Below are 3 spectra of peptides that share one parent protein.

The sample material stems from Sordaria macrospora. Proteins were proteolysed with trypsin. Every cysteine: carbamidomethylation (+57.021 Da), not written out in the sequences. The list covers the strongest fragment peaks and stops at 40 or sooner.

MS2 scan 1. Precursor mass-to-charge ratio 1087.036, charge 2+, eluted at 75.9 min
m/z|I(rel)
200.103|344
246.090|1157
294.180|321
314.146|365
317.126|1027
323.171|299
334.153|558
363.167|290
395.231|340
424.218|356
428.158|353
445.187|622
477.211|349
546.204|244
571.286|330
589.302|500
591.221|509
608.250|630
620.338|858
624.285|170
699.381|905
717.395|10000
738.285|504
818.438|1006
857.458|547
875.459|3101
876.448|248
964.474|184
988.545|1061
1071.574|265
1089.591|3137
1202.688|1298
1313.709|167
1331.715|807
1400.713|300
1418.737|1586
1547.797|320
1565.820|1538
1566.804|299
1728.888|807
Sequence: MNAQYFSEITLGTPPQTFK (near certain, 99%)
Fragment matches: y2 = 294.180, y3 = 395.231, y5 = 620.338, y6 = 717.395, y7 = 818.438, y8 = 875.459, y9 = 988.545, y10 = 1089.591, y11 = 1202.688, y12 = 1331.715, y13 = 1418.737, y14 = 1565.820, y15 = 1728.888, b2 = 246.090, b3 = 317.126, b4 = 445.187, b5 = 608.250, y6-18 = 699.381, y8-18 = 857.458, y10-18 = 1071.574, y12-18 = 1313.709, y14-18 = 1547.797, b4-17 = 428.158, b5-17 = 591.221, b6-17 = 738.285, int(AQ) = 200.103, int(NAQ) = 314.146, int(PPQ) = 323.171, int(AQY) = 363.167, int(TPPQ) = 424.218, int(NAQY) = 477.211, int(PPQTF) = 571.286

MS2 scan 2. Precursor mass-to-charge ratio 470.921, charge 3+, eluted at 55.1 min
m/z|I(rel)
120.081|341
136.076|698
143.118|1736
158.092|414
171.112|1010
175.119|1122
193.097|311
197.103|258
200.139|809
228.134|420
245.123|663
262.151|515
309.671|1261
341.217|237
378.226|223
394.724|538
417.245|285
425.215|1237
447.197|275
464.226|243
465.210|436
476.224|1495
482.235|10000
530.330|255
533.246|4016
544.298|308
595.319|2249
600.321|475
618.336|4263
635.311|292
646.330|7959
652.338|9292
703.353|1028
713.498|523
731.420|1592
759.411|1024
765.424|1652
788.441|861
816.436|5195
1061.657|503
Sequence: GRFDGILGLGYSR (near certain, 99%)
Fragment matches: y1 = 175.119, y2 = 262.151, y3 = 425.215, y4 = 482.235, y5 = 595.319, y6 = 652.338, y7 = 765.424, b4 = 476.224, b5 = 533.246, b6 = 646.330, b7 = 759.411, b8 = 816.436, y1-17 = 158.092, y2-17 = 245.123, y4-18 = 464.226, y4-17 = 465.210, y6-17 = 635.311, b2-17 = 197.103, a6 = 618.336, a7 = 731.420, a8 = 788.441, int(GI-28) = 143.118, int(GI) = 171.112, int(GLG) = 228.134, int(GILG) = 341.217, immonium F = 120.081, immonium Y = 136.076

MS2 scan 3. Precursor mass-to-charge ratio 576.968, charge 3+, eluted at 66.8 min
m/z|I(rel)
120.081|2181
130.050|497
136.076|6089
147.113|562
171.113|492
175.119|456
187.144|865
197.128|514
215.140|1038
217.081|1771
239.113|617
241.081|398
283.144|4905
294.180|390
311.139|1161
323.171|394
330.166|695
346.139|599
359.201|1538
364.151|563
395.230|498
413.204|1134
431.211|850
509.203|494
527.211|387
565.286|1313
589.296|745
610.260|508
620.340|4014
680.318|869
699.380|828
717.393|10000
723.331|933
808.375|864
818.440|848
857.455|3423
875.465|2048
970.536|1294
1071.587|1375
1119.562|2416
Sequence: YFSEITLGTPPQTFK (near certain, 99%)
Fragment matches: y1 = 147.113, y2 = 294.180, y3 = 395.230, y5 = 620.340, y6 = 717.393, y6^2 = 359.201, y7 = 818.440, y8 = 875.465, b2 = 311.139, b4 = 527.211, y6-18 = 699.380, y8-18 = 857.455, y9-18 = 970.536, y10-18 = 1071.587, b4-18 = 509.203, b6-18 = 723.331, a2 = 283.144, int(LG) = 171.113, int(IT-28) = 187.144, int(IT-18) = 197.128, int(IT) = 215.140, int(SE) = 217.081, int(PPQ) = 323.171, int(SEI) = 330.166, int(FSE-18) = 346.139, int(FSE) = 364.151, int(SEIT) = 431.211, immonium F = 120.081, immonium Y = 136.076

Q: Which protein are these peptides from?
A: Peptidase A1 domain-containing protein (SMACR_03712, A0A8S8ZYK3).

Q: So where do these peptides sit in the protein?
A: MNAQYFSEITLGTPPQTFK (81-99), YFSEITLGTPPQTFK (85-99), GRFDGILGLGYSR (186-198).

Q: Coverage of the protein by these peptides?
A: 8% coverage, from 32 of 396 residues.